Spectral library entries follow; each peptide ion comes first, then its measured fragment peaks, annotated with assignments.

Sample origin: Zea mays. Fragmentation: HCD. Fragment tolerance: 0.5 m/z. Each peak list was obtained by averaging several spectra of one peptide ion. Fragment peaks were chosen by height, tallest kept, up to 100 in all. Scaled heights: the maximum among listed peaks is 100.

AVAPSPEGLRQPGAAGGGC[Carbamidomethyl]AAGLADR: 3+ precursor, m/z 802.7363
129.28, 3 | 136.02, 3 | 141.26, 4 | 143.09, 25 | 157.24, 10 (y1-H2O) | 158.17, 3 | 169.12, 5 | 171.14, 24 (b2)
175.15, 14 (y1) | 185.08, 10 | 227.16, 4 | 242.22, 8 (b3) | 256.16, 3 | 327.27, 3 | 361.28, 6 (y3) | 418.38, 2
453.51, 3 | 474.32, 4 (y4) | 475.24, 3 | 489.44, 5 | 503.48, 3 | 518.13, 2 | 531.37, 12 (y5) | 532.34, 4 (y5 13C)
539.36, 3 | 545.65, 3 | 546.41, 3 | 575.15, 3 | 581.48, 6 | 602.46, 13 | 603.42, 6 | 609.65, 3
617.04, 3 | 638.51, 3 | 645.64, 3 | 650.98, 9 (y15^2+) | 651.83, 3 | 655.33, 6 | 657.48, 3 | 661.22, 28 (y21^3+)
661.94, 9 | 666.62, 3 (b14^2+) | 673.48, 11 (y7) | 674.54, 3 (y7 13C) | 681.53, 5 | 684.46, 3 | 690.27, 5 | 705.75, 4
722.61, 17 (y23^3+) | 737.47, 3 | 740.70, 2 | 746.17, 6 | 746.93, 3 | 768.48, 3 | 781.71, 3 | 782.55, 6
784.62, 3 | 793.10, 9 (y17^2+) | 794.13, 6 | 833.57, 6 (y8) | 849.52, 3 (y18^2+) | 865.64, 4 | 878.23, 27 (y19^2+) | 879.08, 9
890.46, 7 (y9) | 891.47, 3 (y9 13C) | 906.56, 3 | 907.56, 2 | 933.72, 2 | 942.75, 12 (y20^2+) | 943.61, 3 | 947.55, 9 (y10)
948.61, 5 (y10 13C) | 977.59, 3 | 982.46, 5 | 983.19, 5 | 991.24, 96 (y21^2+) | 992.16, 28 | 993.39, 4 | 1004.56, 20 (y11)
1005.57, 5 (y11 13C) | 1019.63, 3 | 1026.39, 3 | 1034.72, 45 (y22^2+) | 1035.54, 12 | 1039.56, 5 | 1040.35, 3 | 1074.14, 6
1075.44, 16 (y12) | 1076.52, 4 (y12 13C) | 1083.27, 100 (y23^2+) | 1084.14, 29 | 1090.77, 3 | 1118.81, 24 (y24^2+) | 1119.74, 11 | 1146.67, 3 (y13)
1161.75, 2 | 1203.69, 2 | 1300.66, 6 (y15) | 1301.80, 3 (y15 13C)
Estimated confidence: almost certain

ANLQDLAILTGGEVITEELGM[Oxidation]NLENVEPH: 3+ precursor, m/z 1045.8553
156.03, 70 (y1) | 169.08, 9 | 185.09, 12 | 186.06, 36 (b2) | 187.12, 13 | 215.12, 11 | 231.05, 12 | 235.08, 40 (y2-H2O)
242.09, 9 | 244.02, 21 | 253.08, 100 (y2) | 254.08, 25 | 299.10, 18 (b3) | 300.06, 18 | 326.14, 9 | 345.08, 13
357.07, 24 | 360.08, 14 | 364.06, 61 | 365.05, 10 | 382.07, 51 (y3) | 383.13, 12 (y3 13C) | 410.21, 11 (b4-NH3) | 411.16, 10
412.15, 10 | 413.11, 14 | 426.14, 10 | 427.20, 11 (b4) | 428.12, 15 | 440.18, 12 | 444.08, 11 | 456.18, 10
481.18, 12 (y4) | 482.21, 10 | 483.30, 9 | 507.16, 9 | 512.18, 9 | 513.21, 11 | 524.27, 11 | 525.13, 19
526.28, 10 | 527.20, 14 | 529.19, 13 | 539.20, 12 | 540.28, 10 | 542.24, 12 (b5) | 543.25, 11 | 557.23, 18
558.21, 13 | 566.97, 9 | 581.23, 11 | 595.24, 40 (y5) | 596.31, 17 (y5 13C) | 610.33, 13 | 613.27, 10 | 628.25, 9
637.19, 10 | 638.24, 28 (b6-NH3) | 639.30, 9 (b6-NH3 13C) | 654.29, 10 | 655.35, 21 (b6) | 656.23, 16 | 670.51, 12 | 681.27, 11
692.36, 9 | 699.49, 9 (y12^2+) | 706.27, 9 (y6-H2O) | 708.31, 14 (b7-H2O) | 709.28, 44 (b7-NH3) | 710.28, 16 (b7-NH3 13C) | 711.26, 10 | 724.30, 28 (y6)
725.34, 19 | 726.36, 29 (b7) | 727.33, 12 (b7 13C) | 751.34, 10 | 768.41, 11 | 805.44, 13 (b16^2+ or y14-H2O^2+) | 821.43, 12 (b8-H2O) | 822.33, 22
823.41, 12 | 837.17, 14 | 839.43, 31 (b8) | 840.47, 11 (b8 13C) | 904.48, 11 | 935.44, 11 (b9-NH3) | 951.39, 20 (y8) | 952.44, 19
953.43, 13 | 1053.55, 11 (b10) | 1091.48, 16 | 1092.41, 10 | 1098.44, 14 (y9) | 1138.36, 10 | 1155.38, 35 (y10) | 1156.43, 26 (y10 13C)
1157.52, 11 | 1268.65, 9 (y11 or a13) | 1397.67, 12 (y12) | 1627.74, 9 (y14)
Estimated confidence: almost certain

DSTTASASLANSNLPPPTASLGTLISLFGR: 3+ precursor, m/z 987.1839
120.24, 13 (immonium F) | 129.16, 11 | 130.10, 9 | 167.09, 11 | 171.12, 11 | 175.12, 18 (y1) | 185.13, 15 (b2-H2O) | 199.16, 16
201.19, 14 | 218.19, 14 | 228.21, 10 | 232.15, 14 (y2) | 234.19, 15 | 246.09, 15 | 254.12, 12 | 268.09, 11
316.10, 11 | 341.14, 9 | 343.20, 16 | 357.15, 9 | 359.21, 21 | 360.21, 10 | 367.27, 15 | 369.23, 14
371.07, 12 | 379.28, 12 (y3) | 387.15, 15 (b4-H2O) | 396.15, 11 | 404.30, 14 | 410.24, 9 | 412.28, 11 | 413.26, 11
426.23, 13 | 429.24, 15 | 430.27, 10 | 440.18, 15 | 454.24, 9 | 455.25, 10 | 458.18, 11 (b5-H2O) | 464.26, 12
475.32, 14 (y4-NH3) | 483.21, 9 | 492.35, 15 (y4) | 500.30, 12 | 501.19, 11 | 509.17, 13 | 527.36, 13 | 533.33, 10
545.26, 10 (b6-H2O) | 549.39, 9 | 569.37, 10 | 579.36, 27 (y5) | 580.36, 18 | 581.34, 11 | 596.29, 10 | 598.30, 12
641.54, 9 | 685.38, 10 | 692.52, 25 (y6) | 693.34, 13 (y6 13C) | 703.35, 9 (b8-H2O) | 716.72, 12 | 717.52, 13 | 756.62, 18
765.75, 93 (y15^2+) | 766.52, 36 | 798.38, 11 | 805.49, 42 (y7) | 806.57, 9 (y7 13C) | 814.24, 100 (y16^2+) | 815.16, 43 | 816.39, 14
858.54, 10 | 865.52, 16 | 866.41, 12 | 906.59, 19 (y8) | 945.42, 9 | 963.59, 55 (y9) | 964.66, 32 (y9 13C) | 965.65, 10
966.51, 14 | 967.58, 11 | 1163.72, 16 (y11) | 1164.74, 13 (y11 13C) | 1234.71, 18 (y12) | 1235.86, 10 (y12 13C) | 1251.57, 10 | 1269.63, 10
1270.62, 12 | 1316.77, 10 | 1333.65, 13 (b14) | 1334.62, 11 (b14 13C) | 1335.77, 11 (y13) | 1432.92, 23 (y14) | 1433.93, 21 (y14 13C) | 1529.89, 20 (y15)
1531.03, 16 (y15 13C) | 1626.97, 14 (y16) | 1627.91, 16 (y16 13C) | 1628.90, 10
Estimated confidence: almost certain